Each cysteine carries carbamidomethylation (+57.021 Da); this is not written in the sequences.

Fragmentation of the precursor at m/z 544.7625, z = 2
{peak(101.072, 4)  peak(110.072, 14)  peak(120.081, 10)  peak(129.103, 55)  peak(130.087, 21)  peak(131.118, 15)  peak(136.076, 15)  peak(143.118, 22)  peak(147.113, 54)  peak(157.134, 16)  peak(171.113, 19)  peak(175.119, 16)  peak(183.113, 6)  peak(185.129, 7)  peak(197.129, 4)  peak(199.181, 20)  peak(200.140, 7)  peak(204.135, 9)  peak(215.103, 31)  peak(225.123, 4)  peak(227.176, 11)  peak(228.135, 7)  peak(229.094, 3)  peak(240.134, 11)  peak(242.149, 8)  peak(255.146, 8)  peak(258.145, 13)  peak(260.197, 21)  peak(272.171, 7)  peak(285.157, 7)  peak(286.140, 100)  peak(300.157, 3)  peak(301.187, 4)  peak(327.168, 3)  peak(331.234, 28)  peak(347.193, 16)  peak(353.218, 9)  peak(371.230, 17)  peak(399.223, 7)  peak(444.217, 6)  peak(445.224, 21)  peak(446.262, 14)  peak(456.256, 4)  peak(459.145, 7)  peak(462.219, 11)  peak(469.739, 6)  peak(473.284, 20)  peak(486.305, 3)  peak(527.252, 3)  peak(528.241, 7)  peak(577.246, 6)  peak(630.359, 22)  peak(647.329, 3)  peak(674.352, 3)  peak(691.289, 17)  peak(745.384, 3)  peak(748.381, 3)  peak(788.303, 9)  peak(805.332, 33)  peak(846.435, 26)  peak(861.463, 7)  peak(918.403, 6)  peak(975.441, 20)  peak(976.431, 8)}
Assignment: LGLNNDDAEK, 0.99
Modifications: none; Formula: C44H73N13O19; Theoretical neutral mass: 1087.5146 Da; Cleavages seen: 8 of 9; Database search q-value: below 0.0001; Organism: Neurospora crassa; Observed mass: 1087.510 Da
Marked peaks:
ion	m/z
y1	147.113
y3	347.193
y4	462.219
y5	577.246
y6	691.289
y7	805.332
y9	975.441
b2	171.113
y1-H2O	129.103
y1-NH3	130.087
y2-H2O	258.145
y7-NH3	788.303
a2	143.118
internal GLN	285.157
internal NNDD	459.145

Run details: Source organism: Neurospora crassa. Digestion: trypsin. Data acquired on Q Exactive.